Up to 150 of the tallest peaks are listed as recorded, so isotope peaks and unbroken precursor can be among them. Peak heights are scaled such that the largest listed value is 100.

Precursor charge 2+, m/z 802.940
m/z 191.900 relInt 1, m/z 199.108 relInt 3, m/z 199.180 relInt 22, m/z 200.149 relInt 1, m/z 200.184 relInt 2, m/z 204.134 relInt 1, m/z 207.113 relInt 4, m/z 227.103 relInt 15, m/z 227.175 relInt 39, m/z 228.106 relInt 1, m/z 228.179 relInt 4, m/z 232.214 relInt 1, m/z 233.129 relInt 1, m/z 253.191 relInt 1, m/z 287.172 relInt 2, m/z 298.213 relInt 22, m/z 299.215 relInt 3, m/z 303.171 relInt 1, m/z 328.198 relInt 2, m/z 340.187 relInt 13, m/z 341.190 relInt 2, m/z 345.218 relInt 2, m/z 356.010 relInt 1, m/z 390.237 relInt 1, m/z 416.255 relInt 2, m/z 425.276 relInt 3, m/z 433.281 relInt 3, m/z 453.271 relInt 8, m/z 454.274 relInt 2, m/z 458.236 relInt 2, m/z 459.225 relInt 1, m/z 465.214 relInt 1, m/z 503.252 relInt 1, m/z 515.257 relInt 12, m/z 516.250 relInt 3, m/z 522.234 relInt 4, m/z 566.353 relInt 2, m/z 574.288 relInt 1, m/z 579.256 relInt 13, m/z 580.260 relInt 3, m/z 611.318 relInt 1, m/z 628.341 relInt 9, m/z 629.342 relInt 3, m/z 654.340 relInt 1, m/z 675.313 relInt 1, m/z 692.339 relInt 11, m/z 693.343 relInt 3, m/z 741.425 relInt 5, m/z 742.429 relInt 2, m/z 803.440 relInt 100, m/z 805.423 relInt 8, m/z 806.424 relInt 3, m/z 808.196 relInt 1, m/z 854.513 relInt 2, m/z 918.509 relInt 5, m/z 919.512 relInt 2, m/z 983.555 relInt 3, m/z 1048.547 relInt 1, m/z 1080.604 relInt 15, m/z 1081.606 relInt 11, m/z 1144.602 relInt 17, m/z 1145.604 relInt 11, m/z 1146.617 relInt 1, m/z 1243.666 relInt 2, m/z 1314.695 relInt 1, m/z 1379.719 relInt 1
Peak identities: 199.108 is PE-CO internal, 199.180 is a2, 200.184 is a2 M+1, 204.134 is y2, 227.103 is PE internal, 227.175 is b2, 228.106 is PE internal M+1, 228.179 is b2 M+1, 287.172 is y3-CH4SO, 298.213 is b3, 299.215 is b3 M+1, 340.187 is PEI internal, 341.190 is PEI internal M+1, 453.271 is PEII internal, 454.274 is PEII internal M+1, 458.236 is y5-CH4SO, 465.214 is y4, 503.252 is YPEI internal, 515.257 is y6-CH4SO, 522.234 is y5, 566.353 is PEIII internal, 579.256 is y6, 580.260 is y6 M+1, 628.341 is y7-CH4SO, 629.342 is y7-CH4SO M+1, 654.340 is y12++, 675.313 is y7-NH3, 692.339 is y7, 693.343 is y7 M+1, 741.425 is y8-CH4SO, 742.429 is y8-CH4SO M+1, 805.423 is y8, 806.424 is y8 M+1, 854.513 is y9-CH4SO, 918.509 is y9, 919.512 is y9 M+1, 983.555 is y10-CH4SO, 1080.604 is y11-CH4SO, 1081.606 is y11-CH4SO M+1, 1144.602 is y11, 1145.604 is y11 M+1, 1146.617 is y11 M+2, 1243.666 is y12-CH4SO
Plausible peptides:
* LLAYPEIIIGGNM[+15.9949]GK, 99%
Modifications: oxidation on M13
Bonds covered: 10 of 14
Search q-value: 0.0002
Organism: Chlorobaculum tepidum
Observed mass: 1603.865 Da
Residues the ladder does not order: P5-E6, N12-M13, G14-K15

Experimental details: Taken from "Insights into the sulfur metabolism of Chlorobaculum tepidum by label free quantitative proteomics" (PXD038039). The sample derives from Chlorobaculum tepidum TLS. Sample details: material: extracellular sulfur globules; time: 20 hours post incubation. Proteolysis was carried out with trypsin. Fragmentation technique: HCD.